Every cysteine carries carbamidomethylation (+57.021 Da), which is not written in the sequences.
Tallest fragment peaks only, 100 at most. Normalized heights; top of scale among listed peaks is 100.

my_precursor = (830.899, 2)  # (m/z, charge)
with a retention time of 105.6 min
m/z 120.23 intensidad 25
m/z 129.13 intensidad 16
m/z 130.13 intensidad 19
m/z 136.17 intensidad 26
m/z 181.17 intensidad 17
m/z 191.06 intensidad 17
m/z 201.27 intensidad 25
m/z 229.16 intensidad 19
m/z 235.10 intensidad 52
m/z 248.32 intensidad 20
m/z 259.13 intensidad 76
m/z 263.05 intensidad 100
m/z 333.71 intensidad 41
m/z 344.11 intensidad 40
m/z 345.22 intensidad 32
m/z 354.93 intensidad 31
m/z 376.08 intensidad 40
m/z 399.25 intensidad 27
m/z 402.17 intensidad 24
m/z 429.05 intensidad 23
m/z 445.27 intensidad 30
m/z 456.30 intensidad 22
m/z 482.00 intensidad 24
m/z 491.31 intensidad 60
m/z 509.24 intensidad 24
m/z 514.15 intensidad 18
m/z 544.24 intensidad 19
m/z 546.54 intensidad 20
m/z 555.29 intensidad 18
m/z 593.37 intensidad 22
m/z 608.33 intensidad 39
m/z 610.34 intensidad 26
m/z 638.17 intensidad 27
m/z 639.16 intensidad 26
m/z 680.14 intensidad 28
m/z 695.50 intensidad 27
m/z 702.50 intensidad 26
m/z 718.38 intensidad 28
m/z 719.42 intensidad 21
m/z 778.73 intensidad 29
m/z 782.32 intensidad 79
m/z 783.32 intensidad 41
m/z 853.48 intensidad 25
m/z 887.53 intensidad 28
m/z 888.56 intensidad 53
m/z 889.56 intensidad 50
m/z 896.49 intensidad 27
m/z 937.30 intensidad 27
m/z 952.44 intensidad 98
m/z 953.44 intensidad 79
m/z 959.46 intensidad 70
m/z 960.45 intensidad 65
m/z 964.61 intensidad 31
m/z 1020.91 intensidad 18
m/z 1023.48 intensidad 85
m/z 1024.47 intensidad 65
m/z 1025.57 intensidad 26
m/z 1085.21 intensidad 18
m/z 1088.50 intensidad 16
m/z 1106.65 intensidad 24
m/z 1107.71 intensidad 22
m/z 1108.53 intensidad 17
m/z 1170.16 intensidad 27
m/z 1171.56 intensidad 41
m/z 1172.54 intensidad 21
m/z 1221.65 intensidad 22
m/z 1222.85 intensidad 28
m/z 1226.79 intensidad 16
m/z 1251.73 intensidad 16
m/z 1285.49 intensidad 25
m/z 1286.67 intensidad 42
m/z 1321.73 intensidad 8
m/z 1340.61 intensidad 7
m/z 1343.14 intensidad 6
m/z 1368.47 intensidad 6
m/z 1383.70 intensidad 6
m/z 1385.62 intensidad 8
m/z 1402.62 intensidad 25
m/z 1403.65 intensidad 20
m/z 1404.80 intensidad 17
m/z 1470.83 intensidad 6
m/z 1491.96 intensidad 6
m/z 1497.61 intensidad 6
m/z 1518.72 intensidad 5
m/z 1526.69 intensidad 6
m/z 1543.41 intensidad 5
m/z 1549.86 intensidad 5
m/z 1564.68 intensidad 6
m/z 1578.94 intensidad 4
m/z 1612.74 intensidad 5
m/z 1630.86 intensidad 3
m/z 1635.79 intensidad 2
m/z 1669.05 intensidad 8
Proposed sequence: FDLDFAGLSSVM(ox)NTK [99%]
Source protein: Apolipoprotein B-100 (apoba, A0A8N7T7N7)
Position in protein: 1836-1850
Protein's organism: Danio rerio
Precursor neutral mass: 1659.783 Da
Order not fixed by the main ion series: F1-D2, G7-L8, M12-K15
Peak annotations: 129.13 is y1-H2O, 130.13 is y1-NH3, 235.10 is a2, 263.05 is b2, 344.11 is y3-H2O, 376.08 is b3, 491.31 is b4, 509.24 is y4, 608.33 is y5, 610.34 is a5, 638.17 is b5, 782.32 is y7, 783.32 is y7 isotope, 952.44 is y9, 1023.48 is y10, 1024.47 is y10 isotope, 1285.49 is y12, 1385.62 is a13, 1497.61 is b14-NH3

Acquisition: Organism of origin: Danio rerio. Experimental condition: material: extracellular vesicles. The sample was digested using trypsin. Data were collected with HCD fragmentation on LTQ Orbitrap. The fragment scans are low resolution (about ±0.5 m/z).